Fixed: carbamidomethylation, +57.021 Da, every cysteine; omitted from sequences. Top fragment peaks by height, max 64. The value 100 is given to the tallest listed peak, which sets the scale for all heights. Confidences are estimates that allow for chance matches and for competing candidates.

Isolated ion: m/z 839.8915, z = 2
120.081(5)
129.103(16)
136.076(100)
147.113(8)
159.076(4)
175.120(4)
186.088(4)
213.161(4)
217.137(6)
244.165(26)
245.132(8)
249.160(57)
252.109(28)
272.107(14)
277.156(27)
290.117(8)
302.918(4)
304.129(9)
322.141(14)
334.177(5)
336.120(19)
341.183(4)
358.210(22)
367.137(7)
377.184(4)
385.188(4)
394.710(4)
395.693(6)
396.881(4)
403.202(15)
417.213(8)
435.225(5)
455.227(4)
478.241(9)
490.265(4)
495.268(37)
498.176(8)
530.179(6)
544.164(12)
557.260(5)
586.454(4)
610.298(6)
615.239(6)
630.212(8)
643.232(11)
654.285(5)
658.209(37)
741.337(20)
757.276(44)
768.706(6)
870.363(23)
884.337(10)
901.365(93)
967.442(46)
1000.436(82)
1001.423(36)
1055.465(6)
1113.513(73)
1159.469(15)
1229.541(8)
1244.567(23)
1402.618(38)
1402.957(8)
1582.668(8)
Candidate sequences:
  LYGTMLVCMDHNPK (secure)
Modified residues: only the fixed ones
Chemical formula: C72H115N19O21S3
Calculated monoisotopic mass: 1677.7677 Da
Mass error: +0.4 ppm
Explained intensity: 70%
Measured neutral mass: 1677.768 Da
Annotated peaks: 136.076 Imm-Y; 901.365 y7; 1000.436 y8; 1113.513 y9; 249.160 a2; 1402.618 y12; 495.268 y4; 252.109 internal-HN; 277.156 b2; 244.165 y2; 1244.567 y10; 358.210 y3; 741.337 y6; 129.103 y1-H2O; 403.202 internal-GTML; 322.141 internal-YGT; 272.107 internal-GTM-H2O; 544.164 internal-CMDH; 884.337 y7-NH3; 478.241 y4-NH3; 304.129 internal-YGT-H2O; 147.113 y1; 290.117 internal-GTM; 417.213 b4-H2O; 498.176 internal-MDHN; 245.132 internal-ML; 367.137 internal-DHN; 610.298 y5; 217.137 internal-ML-CO; 334.177 b3; 435.225 b4; 557.260 y9^2; 341.183 y3-NH3; 159.076 internal-GT; 213.161 internal-LV

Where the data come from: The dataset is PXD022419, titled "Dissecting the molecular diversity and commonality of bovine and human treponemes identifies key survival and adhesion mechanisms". Protease for the digest: trypsin. Which instrument? Q Exactive.